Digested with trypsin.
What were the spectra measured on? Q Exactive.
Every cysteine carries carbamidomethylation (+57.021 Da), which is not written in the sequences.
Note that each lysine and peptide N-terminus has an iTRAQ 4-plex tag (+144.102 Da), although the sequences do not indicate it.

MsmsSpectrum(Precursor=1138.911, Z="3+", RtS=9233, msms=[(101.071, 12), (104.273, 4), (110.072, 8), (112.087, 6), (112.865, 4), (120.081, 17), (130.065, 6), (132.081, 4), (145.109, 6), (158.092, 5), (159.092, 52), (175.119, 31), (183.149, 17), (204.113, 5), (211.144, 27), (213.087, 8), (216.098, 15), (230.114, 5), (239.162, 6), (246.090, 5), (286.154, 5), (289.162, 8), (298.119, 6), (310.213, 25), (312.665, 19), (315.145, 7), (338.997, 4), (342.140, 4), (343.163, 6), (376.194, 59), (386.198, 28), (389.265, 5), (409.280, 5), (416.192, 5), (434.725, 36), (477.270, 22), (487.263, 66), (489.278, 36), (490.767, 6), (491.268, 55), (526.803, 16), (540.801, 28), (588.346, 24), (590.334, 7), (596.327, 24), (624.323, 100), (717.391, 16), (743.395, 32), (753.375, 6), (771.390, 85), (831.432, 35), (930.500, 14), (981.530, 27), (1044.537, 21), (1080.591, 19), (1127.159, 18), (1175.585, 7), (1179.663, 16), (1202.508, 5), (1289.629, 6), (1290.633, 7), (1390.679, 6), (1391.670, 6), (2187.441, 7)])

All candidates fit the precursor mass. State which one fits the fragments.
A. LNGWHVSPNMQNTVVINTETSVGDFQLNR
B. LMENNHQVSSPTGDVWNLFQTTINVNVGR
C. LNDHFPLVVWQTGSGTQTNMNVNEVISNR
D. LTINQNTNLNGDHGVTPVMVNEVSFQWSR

C; LNDHFPLVVWQTGSGTQTNMNVNEVISNR.

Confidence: high
Labelled peaks: 624.323 = b4, 771.390 = b5, 487.263 = b3, 376.194 = y3, 491.268 = b7++, 159.092 = Imm-W, 434.725 = b6++, 489.278 = y4, 831.432 = y7, 743.395 = a5, 175.119 = y1, 386.198 = b5++, 540.801 = b8++, 211.144 = int PL, 981.530 = b7, 310.213 = int PLV, 588.346 = y5, 596.327 = a4, 1044.537 = y9, 312.665 = b4++, 1080.591 = b8, 120.081 = Imm-F, 183.149 = int PL-CO, 1179.663 = b9, 717.391 = y6, 216.098 = int TN, 930.500 = y8, 101.071 = Imm-Q, 110.072 = Imm-H, 289.162 = y2, 590.334 = b9++, 1175.585 = y10, 1290.633 = y11 iso1, 315.145 = int WQ, 343.163 = int VNE, 112.087 = Imm-R-NH3, 753.375 = b5-H2O, 145.109 = cleaved tag, 1390.679 = y12, 1289.629 = y11, 230.114 = int QT, 286.154 = int VW, 246.090 = int NM, 416.192 = int WQT, 158.092 = y1-NH3, 409.280 = int PLVV